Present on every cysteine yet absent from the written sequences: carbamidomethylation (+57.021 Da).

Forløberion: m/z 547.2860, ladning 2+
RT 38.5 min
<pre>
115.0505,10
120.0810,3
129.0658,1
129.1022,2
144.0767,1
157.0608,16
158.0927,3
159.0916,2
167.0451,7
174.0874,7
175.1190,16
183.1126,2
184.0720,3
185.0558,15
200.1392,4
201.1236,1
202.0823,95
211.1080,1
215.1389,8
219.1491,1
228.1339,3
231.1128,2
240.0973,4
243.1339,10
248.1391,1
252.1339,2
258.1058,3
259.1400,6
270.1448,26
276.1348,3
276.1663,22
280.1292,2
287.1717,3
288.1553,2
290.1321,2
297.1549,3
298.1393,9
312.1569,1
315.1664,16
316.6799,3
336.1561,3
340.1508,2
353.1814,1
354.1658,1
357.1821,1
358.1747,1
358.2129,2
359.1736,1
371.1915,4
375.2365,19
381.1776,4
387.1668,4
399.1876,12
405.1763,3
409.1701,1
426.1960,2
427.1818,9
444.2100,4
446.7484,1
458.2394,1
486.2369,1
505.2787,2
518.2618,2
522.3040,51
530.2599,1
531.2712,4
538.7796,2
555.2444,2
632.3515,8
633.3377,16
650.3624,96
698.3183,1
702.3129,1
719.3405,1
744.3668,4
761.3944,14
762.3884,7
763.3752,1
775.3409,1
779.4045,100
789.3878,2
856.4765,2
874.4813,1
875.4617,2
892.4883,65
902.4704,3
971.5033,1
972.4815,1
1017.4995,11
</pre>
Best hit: SNLEQFVTR 99%
Modifications: none | Calculated mass: 1092.5564 Da | Precursor mass error: +1.0 ppm
Assigned peaks: y1 175.1190 | y2 276.1663 | y3 375.2365 | y4 522.3040 | y5 650.3624 | y6 779.4045 | y7 892.4883 | y7²⁺ 446.7484 | b2 202.0823 | b3 315.1664 | b4 444.2100 | b6 719.3405 | y1-NH3 158.0927 | y2-NH3 259.1400 | y3-NH3 358.2129 | y4-NH3 505.2787 | y5-H2O 632.3515 | y5-NH3 633.3377 | y5-H2O²⁺ 316.6799 | y6-H2O 761.3944 | y7-H2O 874.4813 | y7-NH3 875.4617 | b2-H2O 184.0720 | b2-NH3 185.0558 | b3-H2O 297.1549 | b3-NH3 298.1393 | b4-H2O 426.1960 | b4-NH3 427.1818 | b5-NH3 555.2444 | b6-NH3 702.3129 | a2 174.0874 | a3 287.1717 | internal VT-H2O 183.1126 | internal NL-CO 200.1392 | internal VT 201.1236 | internal LE-CO 215.1389 | internal NL 228.1339 | internal LE 243.1339 | internal QF-CO 248.1391 | internal QF 276.1348 | internal LEQ-H2O 353.1814 | internal LEQ 371.1915 | internal EQF-H2O 387.1668 | internal EQF 405.1763 | internal LEQF 518.2618 | immonium F 120.0810

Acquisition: Taxon: Homo sapiens. Frag. method: HCD.